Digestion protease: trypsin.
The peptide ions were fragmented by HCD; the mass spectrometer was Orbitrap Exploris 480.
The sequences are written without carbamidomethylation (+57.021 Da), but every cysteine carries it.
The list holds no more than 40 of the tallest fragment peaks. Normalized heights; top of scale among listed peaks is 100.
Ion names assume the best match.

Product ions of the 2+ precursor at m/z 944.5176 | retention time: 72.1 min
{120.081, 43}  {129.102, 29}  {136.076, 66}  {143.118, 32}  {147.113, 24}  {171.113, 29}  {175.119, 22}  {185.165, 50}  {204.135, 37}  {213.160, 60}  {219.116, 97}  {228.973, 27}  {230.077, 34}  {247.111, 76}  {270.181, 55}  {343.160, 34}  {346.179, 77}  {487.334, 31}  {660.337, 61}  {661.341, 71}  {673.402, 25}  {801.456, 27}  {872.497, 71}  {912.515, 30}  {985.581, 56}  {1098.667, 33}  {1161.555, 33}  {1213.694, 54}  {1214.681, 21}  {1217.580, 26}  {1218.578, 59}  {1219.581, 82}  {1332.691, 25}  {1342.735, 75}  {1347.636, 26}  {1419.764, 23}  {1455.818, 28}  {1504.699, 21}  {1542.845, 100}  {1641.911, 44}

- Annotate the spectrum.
  y_1+ +K 147.113
y_4+ +ALR 487.334
y_6+ +AD 673.402
y_7+ +Q 801.456
y_8+ +A 872.497
y_9+ +L 985.581
y_10+ +L 1098.667
y_11+ +D 1213.694
y_12+ +E 1342.735
y_13+ +L 1455.818
y_14+ +S 1542.845
y_15+ +V 1641.911
b_2+ +M(ox)V 247.111
b_3+ +V 346.179
y_1-H2O+ 129.102
a_2+ 219.116
precursor-CH4SO++ 912.515

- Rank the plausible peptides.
  M(ox)VVSLEDLLAQADALRK (confidence 99%)

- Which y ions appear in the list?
  y1, y4, y6, y7, y8, y9, y10, y11, y12, y13, y14 and y15.

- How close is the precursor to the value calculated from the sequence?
  The computed m/z is 944.5141; the error is therefore +3.8 ppm.

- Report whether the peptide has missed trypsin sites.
  1, namely after R16.

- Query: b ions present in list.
  b2 and b3.